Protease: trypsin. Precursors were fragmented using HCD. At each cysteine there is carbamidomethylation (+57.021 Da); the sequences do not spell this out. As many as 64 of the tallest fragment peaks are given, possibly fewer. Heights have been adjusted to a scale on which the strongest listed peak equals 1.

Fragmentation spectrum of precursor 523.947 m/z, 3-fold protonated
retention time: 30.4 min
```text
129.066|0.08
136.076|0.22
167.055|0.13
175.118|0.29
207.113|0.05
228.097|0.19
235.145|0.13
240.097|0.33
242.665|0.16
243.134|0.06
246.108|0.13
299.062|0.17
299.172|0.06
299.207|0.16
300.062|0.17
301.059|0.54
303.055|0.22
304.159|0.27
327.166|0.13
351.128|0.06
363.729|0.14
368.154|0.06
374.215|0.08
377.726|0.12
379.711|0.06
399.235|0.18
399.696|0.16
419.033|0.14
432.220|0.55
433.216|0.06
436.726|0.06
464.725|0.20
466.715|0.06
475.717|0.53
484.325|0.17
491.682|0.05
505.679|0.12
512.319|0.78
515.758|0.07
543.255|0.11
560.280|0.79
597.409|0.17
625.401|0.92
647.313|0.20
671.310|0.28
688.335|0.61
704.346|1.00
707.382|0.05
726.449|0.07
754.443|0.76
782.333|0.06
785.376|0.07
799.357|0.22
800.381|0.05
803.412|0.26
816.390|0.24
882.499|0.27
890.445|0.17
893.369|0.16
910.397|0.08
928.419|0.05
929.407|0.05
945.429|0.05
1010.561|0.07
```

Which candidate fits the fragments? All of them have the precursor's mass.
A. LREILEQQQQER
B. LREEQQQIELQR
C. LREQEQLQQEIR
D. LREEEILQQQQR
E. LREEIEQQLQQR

The peptide is LREILEQQQQER (A). b and y ion matches: 14 for A, 2 for B, 2 for C, 2 for D and 2 for E.

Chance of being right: 99%
Assigned peaks: 175.12 = y1, 304.16 = y2, 432.22 = y3, 560.28 = y4, 688.34 = y5, 816.39 = y6, 945.43 = y7, 399.24 = b3, 512.32 = b4, 625.40 = b5, 754.44 = b6, 377.73 = b6(2+), 882.50 = b7, 1010.56 = b8, 543.26 = y4-NH3, 671.31 = y5-NH3, 799.36 = y6-NH3, 399.70 = y6-H2O(2+), 928.42 = y7-NH3, 484.33 = a4, 597.41 = a5, 726.45 = a6, 243.13 = int EI